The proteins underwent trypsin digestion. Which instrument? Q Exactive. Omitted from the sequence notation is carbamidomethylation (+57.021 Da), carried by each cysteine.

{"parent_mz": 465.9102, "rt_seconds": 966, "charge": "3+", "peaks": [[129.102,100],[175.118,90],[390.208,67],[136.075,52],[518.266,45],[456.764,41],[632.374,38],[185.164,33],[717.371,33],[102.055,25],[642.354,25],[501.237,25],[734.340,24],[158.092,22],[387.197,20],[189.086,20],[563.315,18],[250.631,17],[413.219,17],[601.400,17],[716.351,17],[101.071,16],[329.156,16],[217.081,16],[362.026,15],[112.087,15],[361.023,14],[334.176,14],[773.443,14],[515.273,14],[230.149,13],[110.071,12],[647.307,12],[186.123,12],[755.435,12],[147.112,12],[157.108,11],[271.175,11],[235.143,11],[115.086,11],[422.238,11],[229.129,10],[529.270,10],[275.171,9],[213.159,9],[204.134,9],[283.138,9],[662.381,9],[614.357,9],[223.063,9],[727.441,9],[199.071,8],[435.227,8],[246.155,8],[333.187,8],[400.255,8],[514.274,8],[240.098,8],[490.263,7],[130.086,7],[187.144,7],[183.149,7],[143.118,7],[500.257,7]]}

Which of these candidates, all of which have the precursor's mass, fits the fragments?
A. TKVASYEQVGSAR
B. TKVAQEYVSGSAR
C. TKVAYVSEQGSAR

The answer is C. Compare the matched b and y ions: 6 for A, 6 for B and 11 for C.

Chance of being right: 99%
Fragment ions: 175.118 [y1], 390.208 [y4], 136.075 [immonium Y], 518.266 [y5], 102.055 [immonium E], 501.237 [y5-17], 734.340 [y7], 158.092 [y1-17], 563.315 [b5], 250.631 [y5-18^2], 101.071 [immonium Q], 112.087 [immonium R-17], 334.176 [int VAY], 230.149 [b2], 647.307 [y6], 157.108 [y1-18], 229.129 [y2-17], 662.381 [b6], 246.155 [y2], 333.187 [y3], 400.255 [b4], 500.257 [y5-18]
Another precursor seems to contribute: RGDTVLLR [z=2] - 329.156 [b3], 529.270 [b5], 601.400 [y5], 642.354 [b6], 755.435 [b7], 773.443 [y7]